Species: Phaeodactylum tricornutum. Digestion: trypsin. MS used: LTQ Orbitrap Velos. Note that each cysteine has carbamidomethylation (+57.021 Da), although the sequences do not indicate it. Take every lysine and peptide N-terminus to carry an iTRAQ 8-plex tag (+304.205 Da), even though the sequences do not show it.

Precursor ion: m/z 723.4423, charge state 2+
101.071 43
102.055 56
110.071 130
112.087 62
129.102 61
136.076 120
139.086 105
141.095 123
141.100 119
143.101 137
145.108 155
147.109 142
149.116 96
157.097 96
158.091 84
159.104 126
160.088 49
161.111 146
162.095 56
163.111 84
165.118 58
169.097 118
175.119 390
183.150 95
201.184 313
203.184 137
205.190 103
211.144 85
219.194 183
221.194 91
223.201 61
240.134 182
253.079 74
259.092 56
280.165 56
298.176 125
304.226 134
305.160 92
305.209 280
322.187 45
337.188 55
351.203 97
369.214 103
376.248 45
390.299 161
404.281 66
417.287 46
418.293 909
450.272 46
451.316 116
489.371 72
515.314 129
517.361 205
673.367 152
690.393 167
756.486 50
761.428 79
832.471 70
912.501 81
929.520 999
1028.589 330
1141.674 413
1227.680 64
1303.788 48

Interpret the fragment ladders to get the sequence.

The precursor appears at m/z 723.4423 with charge 2+; its neutral mass is 1444.870 Da.

y series (read from the C-terminus; start 19.018, water plus a proton):
y1 175.119: +156.101 = R
y2 322.187: +147.068 = F
y(n) 690.393: +368.206 = a gap, not read here
y(n) 761.428: +71.035 = A
y(n) 832.471: +71.043 = A
y(n) 929.520: +97.049 = P
y(n) 1028.589: +99.069 = V
Difference between MH+ and the last y ion: 417.29 = L/I with the terminal +304.21

b-ion series, N-terminus onward, starting at 1.007 (a proton):
b1 418.293: +417.286 = L/I with the terminal +304.21
b2 517.361: +99.068 = V
b(n) 756.486: +239.125 = a gap, not read here

Sequence with mass gaps: LVPAA[gap 368.206]FR. Mass does not tell L from I, so L stands for either.

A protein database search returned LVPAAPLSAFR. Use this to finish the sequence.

PLSA accounts for the 368.206 gap (calc. 368.206).
The peptide's calculated mass is 1444.871 Da.

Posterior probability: 0.99
Annotated peaks: 112.087 -> immonium R-NH3; 158.091 -> y1-NH3; 169.097 -> internal-PA; 175.119 -> y1; 183.150 -> internal-PL-CO; 211.144 -> internal-PL; 240.134 -> internal-PAA; 280.165 -> internal-PLS-H2O; 298.176 -> internal-PLS; 305.160 -> y2-NH3; 322.187 -> y2; 337.188 -> y6-NH3++; 369.214 -> internal-APLS; 390.299 -> a1; 418.293 -> b1; 450.272 -> internal-PAAPL; 489.371 -> a2; 517.361 -> b2; 673.367 -> y6-NH3; 690.393 -> y6; 756.486 -> b5; 761.428 -> y7; 832.471 -> y8; 912.501 -> y9-NH3; 929.520 -> y9; 1028.589 -> y10